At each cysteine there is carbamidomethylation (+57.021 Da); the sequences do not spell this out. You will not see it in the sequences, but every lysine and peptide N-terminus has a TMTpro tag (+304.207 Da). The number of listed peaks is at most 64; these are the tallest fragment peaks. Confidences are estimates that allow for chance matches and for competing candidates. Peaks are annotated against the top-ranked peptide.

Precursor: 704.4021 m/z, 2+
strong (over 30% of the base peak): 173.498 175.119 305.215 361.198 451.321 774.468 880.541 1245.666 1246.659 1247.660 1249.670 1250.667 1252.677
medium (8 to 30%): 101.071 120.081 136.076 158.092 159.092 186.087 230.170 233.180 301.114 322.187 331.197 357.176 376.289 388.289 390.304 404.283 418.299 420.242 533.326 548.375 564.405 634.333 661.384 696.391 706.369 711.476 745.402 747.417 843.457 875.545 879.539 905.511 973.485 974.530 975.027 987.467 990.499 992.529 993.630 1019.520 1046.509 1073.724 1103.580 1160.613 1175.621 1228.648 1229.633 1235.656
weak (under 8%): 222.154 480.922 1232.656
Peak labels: 175.119 is y1 | 774.468 is b4 | 305.215 is whole tag | 990.499 is y8 | 418.299 is b1 | 661.384 is b3 | 101.071 is imm Q | 747.417 is y6 | 905.511 is b5 | 390.304 is a1 | 158.092 is y1-NH3 | 973.485 is y8-NH3 | 634.333 is y5 | 974.530 is b6-H2O | 1103.580 is b7-NH3
Match: LNELMSQIR
P(correct): 99%
PTMs: only the fixed ones
Elemental formula: C54[13C]7H107N15[15N]2O18S
Theoretical neutral mass: 1406.7876 Da
Error: +1.4 ppm
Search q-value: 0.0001
Source protein: Nuclear pore complex protein Nup54 (Nup54, Q8BTS4)
Precursor neutral mass: 1406.790 Da

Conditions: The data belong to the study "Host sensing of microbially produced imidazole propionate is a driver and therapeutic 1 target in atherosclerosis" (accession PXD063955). Derived from Mus musculus. The peptides result from digestion with trypsin. Fragment spectra were generated by HCD and measured on Orbitrap Fusion.